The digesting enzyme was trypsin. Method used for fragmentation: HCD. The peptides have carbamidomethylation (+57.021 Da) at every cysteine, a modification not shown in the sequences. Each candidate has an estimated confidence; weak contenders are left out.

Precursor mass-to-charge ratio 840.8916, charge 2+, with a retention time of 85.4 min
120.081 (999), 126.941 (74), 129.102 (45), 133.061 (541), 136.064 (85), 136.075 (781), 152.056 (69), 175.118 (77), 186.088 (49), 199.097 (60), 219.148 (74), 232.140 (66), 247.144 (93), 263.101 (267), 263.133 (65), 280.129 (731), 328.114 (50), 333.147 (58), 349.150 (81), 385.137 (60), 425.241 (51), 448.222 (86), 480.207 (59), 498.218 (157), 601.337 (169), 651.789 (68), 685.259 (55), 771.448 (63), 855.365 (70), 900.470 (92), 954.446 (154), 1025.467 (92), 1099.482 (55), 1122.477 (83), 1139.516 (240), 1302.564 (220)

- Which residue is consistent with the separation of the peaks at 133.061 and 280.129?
  The spacing of 147.068 matches phenylalanine (F), whose residue mass is 147.068.

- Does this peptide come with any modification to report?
  Negative.

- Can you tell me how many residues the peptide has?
  Length: 15 residues.

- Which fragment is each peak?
  133.061 is y1 +N, 280.129 is y2 +F, 498.218 is b5, 855.365 is b8 +IED, 954.446 is b9 +V, 1025.467 is b10 +A, 1139.516 is b11 +N, 1302.564 is b12 +Y, 263.101 is y2-NH3, 480.207 is b5-H2O, 1122.477 is b11-NH3, 186.088 is internal-AN, 219.148 is internal-VF-CO, 247.144 is internal-VF, 328.114 is internal-PDD, 349.150 is internal-ANY, 385.137 is internal-GPDD, 120.081 is imm(F), 136.075 is imm(Y)

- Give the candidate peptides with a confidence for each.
  1. LGPDDIEDVANYVFN (99%)

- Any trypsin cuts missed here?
  Zero missed sites.